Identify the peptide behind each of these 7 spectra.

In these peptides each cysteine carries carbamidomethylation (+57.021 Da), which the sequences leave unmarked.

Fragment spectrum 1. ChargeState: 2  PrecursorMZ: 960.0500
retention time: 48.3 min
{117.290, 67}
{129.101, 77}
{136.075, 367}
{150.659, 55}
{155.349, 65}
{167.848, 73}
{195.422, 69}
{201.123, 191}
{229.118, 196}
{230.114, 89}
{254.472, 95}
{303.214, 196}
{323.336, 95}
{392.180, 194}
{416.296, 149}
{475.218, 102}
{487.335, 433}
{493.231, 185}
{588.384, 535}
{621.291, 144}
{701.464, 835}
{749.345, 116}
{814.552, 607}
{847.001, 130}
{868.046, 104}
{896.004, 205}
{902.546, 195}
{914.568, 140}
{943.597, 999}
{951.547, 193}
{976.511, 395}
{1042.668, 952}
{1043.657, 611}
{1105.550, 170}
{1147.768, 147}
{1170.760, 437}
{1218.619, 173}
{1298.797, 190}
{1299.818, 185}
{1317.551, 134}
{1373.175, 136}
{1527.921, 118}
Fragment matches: y2 +RK at 303.21; y3 +L at 416.30; y4 +A at 487.34; y5 +T at 588.38; y6 +L at 701.46; y7 +I at 814.55; y8 +E at 943.60; y9 +V at 1042.67; y10 +K at 1170.76; y11 +Q at 1298.80; y13 +TQ at 1527.92; y15++ +LY at 902.55; b2 +DL at 229.12; b3 +Y at 392.18; b4 +T at 493.23; b5 +Q at 621.29; b6 +Q at 749.35; b8 +KV at 976.51; b9 +E at 1105.55; b10 +I at 1218.62; y1-H2O at 129.10; b4-H2O at 475.22; a2 at 201.12; precursor-NH3++ at 951.55; TQ internal at 230.11; immonium Y at 136.08
Possible identities: {"DLYTQQKVEILTALRK": "confident"}

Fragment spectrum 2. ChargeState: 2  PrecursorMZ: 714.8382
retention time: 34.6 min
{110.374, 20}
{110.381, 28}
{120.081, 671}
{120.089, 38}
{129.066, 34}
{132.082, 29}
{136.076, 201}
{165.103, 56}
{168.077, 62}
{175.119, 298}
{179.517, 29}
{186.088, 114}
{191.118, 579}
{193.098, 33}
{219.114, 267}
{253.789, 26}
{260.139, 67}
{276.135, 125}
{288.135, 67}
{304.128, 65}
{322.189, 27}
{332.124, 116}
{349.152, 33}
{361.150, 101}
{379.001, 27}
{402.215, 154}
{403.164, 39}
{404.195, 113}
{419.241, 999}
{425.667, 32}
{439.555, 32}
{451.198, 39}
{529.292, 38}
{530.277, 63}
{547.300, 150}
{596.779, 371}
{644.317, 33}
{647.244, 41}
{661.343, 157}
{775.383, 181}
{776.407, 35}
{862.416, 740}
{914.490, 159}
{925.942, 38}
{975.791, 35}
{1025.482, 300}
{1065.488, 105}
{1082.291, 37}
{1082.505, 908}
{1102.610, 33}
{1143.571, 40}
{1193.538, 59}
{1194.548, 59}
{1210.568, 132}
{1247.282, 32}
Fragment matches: y1 +R at 175.12; y2 +F at 322.19; y3 +P at 419.24; y4 +Q at 547.30; y5 +N at 661.34; y6 +N at 775.38; y7 +S at 862.42; y8 +Y at 1025.48; y9 +G at 1082.51; y10 +Q at 1210.57; b2 +AF at 219.11; b4 +QG at 404.20; y3-NH3 at 402.22; y4-H2O at 529.29; y4-NH3 at 530.28; y5-NH3 at 644.32; y10-NH3 at 1193.54; y10-H2O++ at 596.78; a2 at 191.12; QG internal at 186.09; FQ internal at 276.14; QGY internal at 349.15; immonium F at 120.08; immonium Y at 136.08; y10-NH3 M+1 at 1194.55
Possible identities: {"AFQGYSNNQPFR": "confident"}

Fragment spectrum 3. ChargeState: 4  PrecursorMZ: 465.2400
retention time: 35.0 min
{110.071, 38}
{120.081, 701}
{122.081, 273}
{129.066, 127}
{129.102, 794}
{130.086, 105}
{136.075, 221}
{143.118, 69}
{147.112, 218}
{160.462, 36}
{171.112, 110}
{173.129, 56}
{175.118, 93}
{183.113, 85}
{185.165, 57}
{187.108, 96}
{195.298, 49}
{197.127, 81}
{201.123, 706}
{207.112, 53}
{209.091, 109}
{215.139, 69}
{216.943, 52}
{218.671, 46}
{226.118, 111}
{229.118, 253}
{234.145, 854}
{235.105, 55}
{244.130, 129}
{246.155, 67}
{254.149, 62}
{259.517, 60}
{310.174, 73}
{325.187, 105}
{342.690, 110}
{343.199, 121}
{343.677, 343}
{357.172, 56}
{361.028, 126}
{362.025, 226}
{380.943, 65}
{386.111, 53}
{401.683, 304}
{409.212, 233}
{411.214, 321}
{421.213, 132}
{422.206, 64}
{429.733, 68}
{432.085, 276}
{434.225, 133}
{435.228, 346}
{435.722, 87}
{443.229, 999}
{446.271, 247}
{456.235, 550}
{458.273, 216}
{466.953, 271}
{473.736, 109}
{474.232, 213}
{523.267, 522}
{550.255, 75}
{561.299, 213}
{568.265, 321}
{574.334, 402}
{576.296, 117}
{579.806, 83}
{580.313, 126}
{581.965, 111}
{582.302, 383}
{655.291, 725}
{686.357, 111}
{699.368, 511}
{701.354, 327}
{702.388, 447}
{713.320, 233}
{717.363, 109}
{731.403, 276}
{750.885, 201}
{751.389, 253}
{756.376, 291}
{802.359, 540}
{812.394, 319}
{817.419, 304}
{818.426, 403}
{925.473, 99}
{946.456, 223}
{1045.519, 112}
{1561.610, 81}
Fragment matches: y1 +K at 147.11; y2 +S at 234.15; y7 at 817.42; y7++ at 409.21; y8 +E at 946.46; y8++ at 473.74; y9 +V at 1045.52; y9++ at 523.27; y10++ +I at 579.81; y12++ +NE at 701.35; y13++ +V at 750.89; y15+++ +DK at 581.97; b2 +ID at 229.12; b6 at 699.37; y1-H2O at 129.10; y1-NH3 at 130.09; a2 at 201.12; DKV internal at 343.20; y10++ M+1 at 580.31; y15+++ M+1 at 582.30; y13++ M+1 at 751.39; y7 M+1 at 818.43
Possible identities: {"IDKVNEIVETNRPDSK selected as M+1": "fairly confident"}

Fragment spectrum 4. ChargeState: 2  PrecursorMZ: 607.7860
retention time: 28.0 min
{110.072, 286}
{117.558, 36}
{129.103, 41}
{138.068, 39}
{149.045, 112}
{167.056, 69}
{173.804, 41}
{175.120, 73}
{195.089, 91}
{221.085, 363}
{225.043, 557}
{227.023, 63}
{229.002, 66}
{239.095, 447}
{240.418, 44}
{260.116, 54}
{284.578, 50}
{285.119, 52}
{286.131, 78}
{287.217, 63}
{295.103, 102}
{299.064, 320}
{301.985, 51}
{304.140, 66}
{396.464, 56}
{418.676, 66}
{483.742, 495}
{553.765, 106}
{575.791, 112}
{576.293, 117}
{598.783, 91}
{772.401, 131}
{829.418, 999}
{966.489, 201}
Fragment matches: y1 +R at 175.12; y6 at 772.40; y7 +G at 829.42; y8 +H at 966.49; y8++ at 483.74; precursor-CH4SO++ at 575.79; precursor-H2O++ at 598.78; HG internal at 195.09; immonium H at 110.07; precursor-CH4SO++ M+1 at 576.29
Possible identities: {"M[+15.9949]THGYYLASR": "fairly confident"}

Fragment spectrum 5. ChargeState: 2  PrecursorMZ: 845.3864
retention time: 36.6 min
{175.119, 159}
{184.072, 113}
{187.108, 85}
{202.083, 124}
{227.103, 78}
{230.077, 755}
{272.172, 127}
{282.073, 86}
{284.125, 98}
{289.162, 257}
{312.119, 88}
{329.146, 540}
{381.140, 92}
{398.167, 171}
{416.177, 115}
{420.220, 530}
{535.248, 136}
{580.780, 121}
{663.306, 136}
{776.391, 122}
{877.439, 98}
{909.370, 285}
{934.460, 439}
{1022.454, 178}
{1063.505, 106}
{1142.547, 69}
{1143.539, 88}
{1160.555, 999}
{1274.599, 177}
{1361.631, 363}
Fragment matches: y1 +R at 175.12; y4 +GTS at 420.22; y5 +D at 535.25; y6 +Q at 663.31; y7 +L at 776.39; y8 +T at 877.44; y9 +G at 934.46; y10 +Q[+0.9840] at 1063.51; y11 +P at 1160.56; y11++ at 580.78; y12 +N at 1274.60; y13 +S at 1361.63; b2 +ND at 230.08; b3 +V at 329.15; b4 +S at 416.18; y11-H2O at 1142.55; y11-NH3 at 1143.54; b3-NH3 at 312.12; b4-H2O at 398.17; a2 at 202.08; VS internal at 187.11; PQ[+0.9840] internal at 227.10; PQ[+0.9840]G internal at 284.13
Possible identities: {"NDVSNPQ[+0.9840]GTLQDGTSR": "confident"}

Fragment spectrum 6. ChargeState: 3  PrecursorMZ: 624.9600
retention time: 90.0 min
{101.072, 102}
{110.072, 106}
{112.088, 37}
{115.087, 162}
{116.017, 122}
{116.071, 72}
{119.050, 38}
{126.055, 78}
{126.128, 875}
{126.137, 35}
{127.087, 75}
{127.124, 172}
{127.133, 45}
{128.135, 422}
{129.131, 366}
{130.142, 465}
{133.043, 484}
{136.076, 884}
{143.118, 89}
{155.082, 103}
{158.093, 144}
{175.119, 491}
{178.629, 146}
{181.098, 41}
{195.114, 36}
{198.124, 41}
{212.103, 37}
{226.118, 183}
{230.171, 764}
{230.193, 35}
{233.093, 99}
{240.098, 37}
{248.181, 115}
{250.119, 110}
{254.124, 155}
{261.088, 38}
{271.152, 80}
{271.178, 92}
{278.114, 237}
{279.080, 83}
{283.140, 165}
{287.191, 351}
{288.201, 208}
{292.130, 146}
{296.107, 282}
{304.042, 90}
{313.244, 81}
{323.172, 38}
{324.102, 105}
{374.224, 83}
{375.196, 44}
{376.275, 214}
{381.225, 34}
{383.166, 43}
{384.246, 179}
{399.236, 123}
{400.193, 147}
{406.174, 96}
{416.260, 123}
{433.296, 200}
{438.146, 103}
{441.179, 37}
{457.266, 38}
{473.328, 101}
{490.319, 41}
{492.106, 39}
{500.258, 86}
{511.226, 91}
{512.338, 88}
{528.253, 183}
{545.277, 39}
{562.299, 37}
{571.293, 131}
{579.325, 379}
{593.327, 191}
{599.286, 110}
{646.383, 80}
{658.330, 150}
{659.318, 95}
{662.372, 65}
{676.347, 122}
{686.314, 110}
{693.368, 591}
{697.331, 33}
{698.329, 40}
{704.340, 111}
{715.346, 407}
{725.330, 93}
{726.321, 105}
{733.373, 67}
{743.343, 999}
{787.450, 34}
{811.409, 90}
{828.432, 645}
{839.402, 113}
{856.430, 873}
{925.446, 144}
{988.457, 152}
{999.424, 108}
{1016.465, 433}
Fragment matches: y1 +R at 175.12; y2 +I at 288.20; y3 +Q at 416.26; y4 +Y at 579.33; y5 +N at 693.37; b2 +NR at 271.15; b3 +E at 400.19; b4 +Q at 528.25; b5 +A at 599.29; b6 +S at 686.31; b7 +G at 743.34; b8 +L at 856.43; b9 +C at 1016.47; y1-NH3 at 158.09; y2-NH3 at 271.18; y3-NH3 at 399.24; y4-NH3 at 562.30; y5-NH3 at 676.35; b2-NH3 at 254.12; b3-NH3 at 383.17; b4-NH3 at 511.23; b7-H2O at 725.33; b7-NH3 at 726.32; b8-NH3 at 839.40; b9-NH3 at 999.42; a4 at 500.26; a5 at 571.29; a6 at 658.33; a7 at 715.35; a8 at 828.43; a9 at 988.46; NYQ internal at 406.17; CYN internal at 438.15; YNY internal at 441.18; immonium Q at 101.07; immonium R-NH3 at 112.09; immonium C(cam) at 133.04; immonium Y at 136.08
Possible identities: {"NREQASGLCYNYQIR selected as M+1": "fairly confident"}

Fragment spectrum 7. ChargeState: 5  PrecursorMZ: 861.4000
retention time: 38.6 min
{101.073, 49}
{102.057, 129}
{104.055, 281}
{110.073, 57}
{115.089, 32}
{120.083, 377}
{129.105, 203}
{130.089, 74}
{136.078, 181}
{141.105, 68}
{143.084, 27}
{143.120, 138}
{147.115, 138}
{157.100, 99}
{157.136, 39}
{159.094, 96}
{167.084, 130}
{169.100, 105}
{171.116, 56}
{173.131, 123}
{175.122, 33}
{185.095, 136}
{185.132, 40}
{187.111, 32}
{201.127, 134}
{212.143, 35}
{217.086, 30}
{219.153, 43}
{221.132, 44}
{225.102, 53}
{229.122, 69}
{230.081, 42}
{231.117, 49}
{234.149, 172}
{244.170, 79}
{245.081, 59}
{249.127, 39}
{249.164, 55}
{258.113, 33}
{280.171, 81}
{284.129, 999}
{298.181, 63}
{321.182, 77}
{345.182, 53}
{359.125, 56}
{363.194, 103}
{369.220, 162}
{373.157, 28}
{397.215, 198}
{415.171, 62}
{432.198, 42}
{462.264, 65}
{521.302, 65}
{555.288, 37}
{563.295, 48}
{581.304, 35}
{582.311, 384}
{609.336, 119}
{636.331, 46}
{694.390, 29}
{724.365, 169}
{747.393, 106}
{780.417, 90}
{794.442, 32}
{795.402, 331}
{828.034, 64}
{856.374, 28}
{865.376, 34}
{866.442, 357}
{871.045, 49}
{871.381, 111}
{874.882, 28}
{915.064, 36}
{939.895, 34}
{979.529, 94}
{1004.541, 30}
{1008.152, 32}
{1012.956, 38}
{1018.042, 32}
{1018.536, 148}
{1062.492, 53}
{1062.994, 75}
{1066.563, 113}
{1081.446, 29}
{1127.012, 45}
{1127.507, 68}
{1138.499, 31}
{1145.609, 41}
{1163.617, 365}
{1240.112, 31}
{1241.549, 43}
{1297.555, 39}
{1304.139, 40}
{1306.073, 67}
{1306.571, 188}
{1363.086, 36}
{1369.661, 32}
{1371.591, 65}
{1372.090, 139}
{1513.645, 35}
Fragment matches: y1 +K at 147.12; y2 +S at 234.15; y3 +E at 363.19; y4 +V at 462.26; y5 +F at 609.34; y6 +D at 724.37; y7 +A at 795.40; y8 +A at 866.44; y9 +L at 979.53; y10 +S at 1066.56; y11 +P at 1163.62; y11++ at 582.31; y15++ at 780.42; y1-H2O at 129.11; y1-NH3 at 130.09; y3-H2O at 345.18; y11-H2O at 1145.61; AAD internal at 258.11; LPS-H2O internal at 280.17; PAD internal at 284.13; LPS internal at 298.18; END internal at 359.13; PSLA internal at 369.22; PADL internal at 397.22; MPAD internal at 415.17; PSLAAD internal at 555.29; PADLPS internal at 581.30; immonium E at 102.06; immonium M at 104.06; immonium H at 110.07; immonium F at 120.08
Possible identities: {"[+42.0106]-ECCEKPLLEKSHCIAEVENDEMPADLPSLAADFVESK": "fairly confident"}

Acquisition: Sample: Homo sapiens. Protein digestion was performed with trypsin. The data were collected using HCD fragmentation.